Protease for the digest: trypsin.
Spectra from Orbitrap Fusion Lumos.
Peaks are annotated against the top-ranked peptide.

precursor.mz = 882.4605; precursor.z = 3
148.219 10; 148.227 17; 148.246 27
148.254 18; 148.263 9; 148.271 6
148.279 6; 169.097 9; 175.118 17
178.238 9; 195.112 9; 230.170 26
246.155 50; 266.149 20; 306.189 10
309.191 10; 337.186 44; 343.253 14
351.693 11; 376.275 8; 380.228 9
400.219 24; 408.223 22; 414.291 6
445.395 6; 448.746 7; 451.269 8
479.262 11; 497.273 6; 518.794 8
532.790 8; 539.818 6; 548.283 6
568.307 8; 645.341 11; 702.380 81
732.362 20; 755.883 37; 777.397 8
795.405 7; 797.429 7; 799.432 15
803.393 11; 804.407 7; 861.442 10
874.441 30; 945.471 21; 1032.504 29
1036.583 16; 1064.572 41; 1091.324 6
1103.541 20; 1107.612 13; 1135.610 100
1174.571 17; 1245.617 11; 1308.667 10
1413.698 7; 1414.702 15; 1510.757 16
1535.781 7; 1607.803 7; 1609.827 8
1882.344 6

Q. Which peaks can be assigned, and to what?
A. 175.118 is y_1+ +R, 246.155 is y_2+ +A, 732.362 is y_8+, 803.393 is y_9+ +A, 874.441 is y_10+ +A, 945.471 is y_11+ +A, 1032.504 is y_12+ +S, 1103.541 is y_13+ +A, 1174.571 is y_14+ +A, 1245.617 is y_15+ +A, 1413.698 is y_17+ +PA, 1510.757 is y_18+ +P, 755.883 is y_18++, 343.253 is b_1+ +[+229.1629]-L, 414.291 is b_2+ +A, 702.380 is b_5+ +AC[+57.0215]G, 799.432 is b_6+ +P, 1064.572 is b_9+ +PPA, 1135.610 is b_10+ +A, 1036.583 is a_9+, 1107.612 is a_10+, 169.097 is PA internal, 195.112 is PP internal, 266.149 is PPA internal, 337.186 is PPAA internal, 408.223 is PPAAA internal, 479.262 is PPAAAA internal, 230.170 is cleaved tag

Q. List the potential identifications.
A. [+229.1629]-LAAC[+57.0215]GPPPAAPPAAAASAAASGVAGDAR
Posterior probability: 0.99
Other contenders: none

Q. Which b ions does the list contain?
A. b1, b2, b5, b6, b9 and b10.

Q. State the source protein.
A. Insulin-like growth factor-binding protein 2 (FRZB, A0ABI7YWH2), residues 50 to 77.

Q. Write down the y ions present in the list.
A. y1, y2, y8, y9, y10, y11, y12, y13, y14, y15, y17 and y18.

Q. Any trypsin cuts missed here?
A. It has none.